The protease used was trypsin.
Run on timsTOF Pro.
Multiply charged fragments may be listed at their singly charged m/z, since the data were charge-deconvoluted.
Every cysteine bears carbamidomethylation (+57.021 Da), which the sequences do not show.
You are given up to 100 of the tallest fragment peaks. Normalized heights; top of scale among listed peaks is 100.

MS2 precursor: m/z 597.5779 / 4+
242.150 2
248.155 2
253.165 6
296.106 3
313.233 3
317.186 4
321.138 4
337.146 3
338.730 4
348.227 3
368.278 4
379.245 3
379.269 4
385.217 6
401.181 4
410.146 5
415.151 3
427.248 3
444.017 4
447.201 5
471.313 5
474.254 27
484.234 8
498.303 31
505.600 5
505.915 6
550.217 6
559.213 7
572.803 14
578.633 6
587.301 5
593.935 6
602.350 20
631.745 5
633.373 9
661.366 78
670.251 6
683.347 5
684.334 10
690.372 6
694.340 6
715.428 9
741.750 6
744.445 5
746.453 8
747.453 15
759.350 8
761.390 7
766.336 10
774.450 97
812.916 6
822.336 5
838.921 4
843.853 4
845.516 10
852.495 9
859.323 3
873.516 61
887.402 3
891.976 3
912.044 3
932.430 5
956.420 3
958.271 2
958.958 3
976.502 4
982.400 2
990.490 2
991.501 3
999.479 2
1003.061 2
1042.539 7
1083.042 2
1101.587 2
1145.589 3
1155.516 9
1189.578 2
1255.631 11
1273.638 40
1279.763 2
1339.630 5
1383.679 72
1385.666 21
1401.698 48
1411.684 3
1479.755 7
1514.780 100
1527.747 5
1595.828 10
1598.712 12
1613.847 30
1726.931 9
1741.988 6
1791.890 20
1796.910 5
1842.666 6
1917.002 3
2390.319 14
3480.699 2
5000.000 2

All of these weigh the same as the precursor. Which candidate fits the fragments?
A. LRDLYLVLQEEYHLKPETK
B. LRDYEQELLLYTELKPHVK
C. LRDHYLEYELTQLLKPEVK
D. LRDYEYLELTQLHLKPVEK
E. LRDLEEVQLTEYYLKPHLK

A = LRDLYLVLQEEYHLKPETK.

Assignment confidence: 99%
Peak identities:
internal-LQ	242.150
b2-NH3	253.165
internal-HLK	379.245
b3	385.217
y4	474.254
b4	498.303
y12³⁺	505.600
internal-QEEY	550.217
internal-EEYH	559.213
y9²⁺	572.803
y5	602.350
a5	633.373
b5	661.366
y6	715.428
a6	746.453
b6	774.450
y7	852.495
b7	873.516
y10-H2O	1255.631
y10	1273.638
y11-H2O	1383.679
y11	1401.698
y12	1514.780
y13-H2O	1595.828
y13	1613.847
y14	1726.931